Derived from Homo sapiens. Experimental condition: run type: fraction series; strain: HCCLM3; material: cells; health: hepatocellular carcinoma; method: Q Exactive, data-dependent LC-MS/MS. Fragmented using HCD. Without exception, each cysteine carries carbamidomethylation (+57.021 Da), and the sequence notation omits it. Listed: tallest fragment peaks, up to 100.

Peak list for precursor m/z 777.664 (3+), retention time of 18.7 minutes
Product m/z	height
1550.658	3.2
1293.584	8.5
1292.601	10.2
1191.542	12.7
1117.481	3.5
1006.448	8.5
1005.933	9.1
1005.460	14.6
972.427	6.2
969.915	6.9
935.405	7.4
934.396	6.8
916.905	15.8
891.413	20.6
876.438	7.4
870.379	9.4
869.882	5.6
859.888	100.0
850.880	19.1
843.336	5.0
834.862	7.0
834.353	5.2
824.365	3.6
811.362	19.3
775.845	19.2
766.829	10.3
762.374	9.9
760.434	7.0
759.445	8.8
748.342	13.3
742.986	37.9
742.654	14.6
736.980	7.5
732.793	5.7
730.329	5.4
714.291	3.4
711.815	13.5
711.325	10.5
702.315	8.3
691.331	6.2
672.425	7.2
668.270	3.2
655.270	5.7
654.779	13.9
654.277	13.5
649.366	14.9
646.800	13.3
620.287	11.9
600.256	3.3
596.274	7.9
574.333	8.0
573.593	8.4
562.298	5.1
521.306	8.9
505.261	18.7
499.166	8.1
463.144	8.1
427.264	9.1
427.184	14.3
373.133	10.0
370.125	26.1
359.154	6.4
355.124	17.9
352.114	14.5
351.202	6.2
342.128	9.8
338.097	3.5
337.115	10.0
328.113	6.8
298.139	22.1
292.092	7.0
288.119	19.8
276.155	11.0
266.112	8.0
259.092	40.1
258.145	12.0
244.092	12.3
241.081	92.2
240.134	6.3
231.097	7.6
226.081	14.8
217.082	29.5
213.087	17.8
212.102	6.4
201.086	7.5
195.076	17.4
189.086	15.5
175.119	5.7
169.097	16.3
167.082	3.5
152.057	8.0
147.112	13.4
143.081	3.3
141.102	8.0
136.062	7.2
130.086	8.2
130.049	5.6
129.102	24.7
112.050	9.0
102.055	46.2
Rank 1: (-17.03)-QEEENPAEETGEEKQDTQEK
Reliability: 99%
Calculated mass: 2329.9670 Da
Observed mass: 2329.970 Da
Residues the ladder does not order: Q1-E2, G11-E13, T17-Q18
Peak identities: 147.112 is y1 | 276.155 is y2 | 505.261 is y4 | 620.287 is y5 | 748.342 is y6 | 876.438 is y7 | 1191.542 is y10 | 596.274 is y10(2+) | 1292.601 is y11 | 646.800 is y11(2+) | 711.325 is y12(2+) | 1550.658 is y13 | 775.845 is y13(2+) | 811.362 is y14(2+) | 859.888 is y15(2+) | 916.905 is y16(2+) | 241.081 is b2 | 370.125 is b3 | 499.166 is b4 | 129.102 is y1-H2O | 130.086 is y1-NH3 | 258.145 is y2-H2O | 730.329 is y6-H2O | 1117.481 is y9-NH3 | 702.315 is y12-H2O(2+) | 766.829 is y13-H2O(2+) | 850.880 is y15-H2O(2+) | 972.427 is y17-H2O(2+) | 352.114 is b3-H2O | 213.087 is a2 | 342.128 is a3 | 141.102 is int(PA-CO) | 169.097 is int(PA) | 189.086 is int(DT-CO) | 201.086 is int(AE) | 212.102 is int(NP) | 217.082 is int(DT) | 226.081 is int(EN-H2O) | 231.097 is int(ET) | 244.092 is int(EN) | 259.092 is int(EE) | 288.119 is int(ETG) | 298.139 is int(PAE) | 355.124 is int(EEN-H2O) | 359.154 is int(TQE) | 373.133 is int(EEN) | 427.184 is int(PAEE) | 102.055 is imm(E)